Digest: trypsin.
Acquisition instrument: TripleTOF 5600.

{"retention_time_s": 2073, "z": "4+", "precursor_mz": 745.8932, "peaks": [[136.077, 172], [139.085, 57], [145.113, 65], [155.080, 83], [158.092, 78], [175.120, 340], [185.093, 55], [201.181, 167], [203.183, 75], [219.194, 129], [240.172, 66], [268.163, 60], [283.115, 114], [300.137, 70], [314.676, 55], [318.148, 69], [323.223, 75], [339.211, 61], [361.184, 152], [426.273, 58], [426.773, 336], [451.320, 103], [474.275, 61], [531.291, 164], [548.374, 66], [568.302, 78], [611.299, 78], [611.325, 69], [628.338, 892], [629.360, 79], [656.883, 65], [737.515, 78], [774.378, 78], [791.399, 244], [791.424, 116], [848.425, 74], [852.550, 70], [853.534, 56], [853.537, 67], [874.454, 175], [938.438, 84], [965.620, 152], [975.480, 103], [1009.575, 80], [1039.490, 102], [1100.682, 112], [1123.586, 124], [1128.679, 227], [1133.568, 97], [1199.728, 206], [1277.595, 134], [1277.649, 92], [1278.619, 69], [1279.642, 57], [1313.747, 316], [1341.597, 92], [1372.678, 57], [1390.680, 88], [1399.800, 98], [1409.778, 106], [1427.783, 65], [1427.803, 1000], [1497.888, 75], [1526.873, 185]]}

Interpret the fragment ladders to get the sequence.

Precursor: m/z 745.8932; charge: 4+; neutral mass: 2979.544 Da.

The y-ion series, read from the C-terminus, with a start of 19.018 (water plus a proton):
y1 175.120: +156.102 = R
y? 361.184: +186.064 = a gap (could be W, or A + D, or E + G, in either order)
y? 474.275: +113.091 = L/I
y? 531.291: +57.016 = G
y? 628.338: +97.047 = P
y? 791.399: +163.061 = Y
y? 938.438: +147.039 = M(+15.99)
y? 1039.490: +101.052 = T
y? 1341.597: +302.107 = an unassigned stretch
From the last y ion up to MH+: 1638.95 = an unassigned stretch

The b ladder begins at 1.007 (a proton) and is read from the N-terminus:
b1 737.515: +736.508 = K(+304.21) with the terminal +304.21
b2 852.550: +115.035 = D
b3 965.620: +113.070 = L/I
b4 1128.679: +163.059 = Y
b5 1199.728: +71.049 = A
b7 1427.803: +228.075 = a gap (could be M + P, or N + N, in either order)
b8 1526.873: +99.070 = V

Across the two ladders, b 1526.873 to the complement of y 1341.597: 113.09 = L/I

Combined: (itraq8)-K(itraq8)DLYA{228.075}VL{302.107}TM(ox)YPGL{186.064}R. These steps give only the mass of each gap. Read L as L or I.

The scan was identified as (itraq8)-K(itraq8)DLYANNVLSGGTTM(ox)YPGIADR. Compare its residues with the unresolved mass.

228.075 Da is NN, whose residues add up to 228.086.
302.107 Da is SGGT, whose residues add up to 302.123.
186.064 Da is AD, whose residues add up to 186.064.
The peptide's calculated mass is 2979.559 Da.

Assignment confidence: 0.99
Labelled peaks:
m/z 175.120: y1
m/z 361.184: y3
m/z 474.275: y4
m/z 531.291: y5
m/z 628.338: y6
m/z 314.676: y6(2+)
m/z 791.399: y7
m/z 938.438: y8
m/z 1039.490: y9
m/z 1341.597: y13
m/z 737.515: b1
m/z 852.550: b2
m/z 426.773: b2(2+)
m/z 965.620: b3
m/z 1128.679: b4
m/z 1199.728: b5
m/z 1313.747: b6
m/z 1427.803: b7
m/z 1526.873: b8
m/z 158.092: y1-NH3
m/z 611.325: y6-NH3
m/z 774.378: y7-NH3
m/z 1409.778: b7-H2O
m/z 155.080: internal PG
m/z 268.163: internal PGI
m/z 136.077: imm(Y)